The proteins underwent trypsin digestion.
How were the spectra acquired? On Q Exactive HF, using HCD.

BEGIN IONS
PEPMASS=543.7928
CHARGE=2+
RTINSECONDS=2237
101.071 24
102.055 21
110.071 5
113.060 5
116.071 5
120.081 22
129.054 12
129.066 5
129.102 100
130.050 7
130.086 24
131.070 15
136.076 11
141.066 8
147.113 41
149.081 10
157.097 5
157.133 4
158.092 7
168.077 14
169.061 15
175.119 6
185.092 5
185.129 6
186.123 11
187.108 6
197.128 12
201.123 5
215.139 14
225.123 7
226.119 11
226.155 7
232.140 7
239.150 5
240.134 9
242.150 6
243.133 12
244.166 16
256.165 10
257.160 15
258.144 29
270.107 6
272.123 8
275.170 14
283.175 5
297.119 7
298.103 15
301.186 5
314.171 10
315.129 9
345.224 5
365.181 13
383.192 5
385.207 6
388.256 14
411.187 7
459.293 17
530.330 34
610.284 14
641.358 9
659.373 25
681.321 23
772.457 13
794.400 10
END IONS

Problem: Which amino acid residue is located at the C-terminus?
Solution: Lysine, written K.

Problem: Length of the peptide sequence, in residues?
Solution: 10 residues long.

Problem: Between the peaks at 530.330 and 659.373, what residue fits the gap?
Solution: Taking the difference yields 129.043, in agreement with glutamate (E), residue mass 129.043.

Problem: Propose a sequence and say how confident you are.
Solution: QGELEAALQK
Confidence: firm, 99%

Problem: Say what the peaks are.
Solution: y1 (147.11) | y2 (275.17) | y3 (388.26) | y4 (459.29) | y5 (530.33) | y6 (659.37) | y7 (772.46) | b3 (315.13) | y1-18 (129.10) | y1-17 (130.09) | y2-18 (257.16) | y2-17 (258.14) | y6-18 (641.36) | b2-18 (168.08) | b2-17 (169.06) | b3-18 (297.12) | b3-17 (298.10) | b4-17 (411.19) | b6-18 (610.28) | b7-18 (681.32) | b8-18 (794.40) | a1 (101.07) | a2 (158.09) | int AL-28 (157.13) | int AL (185.13) | int EL-28 (215.14) | int EL-18 (225.12) | int LQ (242.15) | int EL (243.13) | int AAL (256.17) | int EAA (272.12) | int LEA (314.17) | int LEAA (385.21) | immonium E (102.06)